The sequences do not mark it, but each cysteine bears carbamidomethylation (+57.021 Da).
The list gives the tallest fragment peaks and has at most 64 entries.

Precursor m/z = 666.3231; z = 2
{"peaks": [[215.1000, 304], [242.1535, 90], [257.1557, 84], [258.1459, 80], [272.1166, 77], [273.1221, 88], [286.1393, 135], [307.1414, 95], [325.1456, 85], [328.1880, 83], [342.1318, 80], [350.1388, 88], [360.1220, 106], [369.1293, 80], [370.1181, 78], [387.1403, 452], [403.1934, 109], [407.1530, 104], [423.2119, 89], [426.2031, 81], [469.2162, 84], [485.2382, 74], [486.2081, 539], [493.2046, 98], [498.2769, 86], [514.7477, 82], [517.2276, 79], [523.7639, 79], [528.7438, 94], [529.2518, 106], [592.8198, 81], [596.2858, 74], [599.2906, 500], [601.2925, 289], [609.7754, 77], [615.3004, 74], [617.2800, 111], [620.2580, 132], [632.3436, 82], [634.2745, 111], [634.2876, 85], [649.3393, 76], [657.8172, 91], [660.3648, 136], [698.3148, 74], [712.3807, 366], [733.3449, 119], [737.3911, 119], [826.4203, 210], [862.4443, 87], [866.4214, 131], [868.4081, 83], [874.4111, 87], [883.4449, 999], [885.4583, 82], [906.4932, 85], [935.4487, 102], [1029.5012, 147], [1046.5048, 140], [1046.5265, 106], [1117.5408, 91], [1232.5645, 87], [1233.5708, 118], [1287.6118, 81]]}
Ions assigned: 883.4449 y8 | 486.2081 y4 | 599.2906 y5 | 387.1403 y3 | 712.3807 y6 | 215.1000 b2 | 826.4203 y7 | 1029.5012 y9-NH3 | 1046.5048 y9 | 286.1393 b3 | 620.2580 b6 | 866.4214 y8-NH3 | 733.3449 b7 | 1233.5708 y11 13C | 407.1530 int(DAYG) | 657.8172 precursor-NH3++ | 1117.5408 y10 | 1232.5645 y11 | 258.1459 a3 | 369.1293 y3-H2O | 523.7639 y9++
Sequences that fit:
1. VDAYGNLLVCAH	almost certain, 99%
Mods: only the fixed ones; Monoisotopic mass: 1330.6340 Da; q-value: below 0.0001; Protein: Cytosolic purine 5'-nucleotidase (NT5C2, P49902); Protein's organism: Homo sapiens; Precursor neutral mass: 1330.632 Da; Order not shown by the fragments: C10-H12

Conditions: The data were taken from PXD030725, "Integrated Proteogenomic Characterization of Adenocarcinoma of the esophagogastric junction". This sample is of Homo sapiens origin. Sample details: material: esophagogastric junction tissue. Peptides were generated by digestion with trypsin. Spectrometer: autoflex.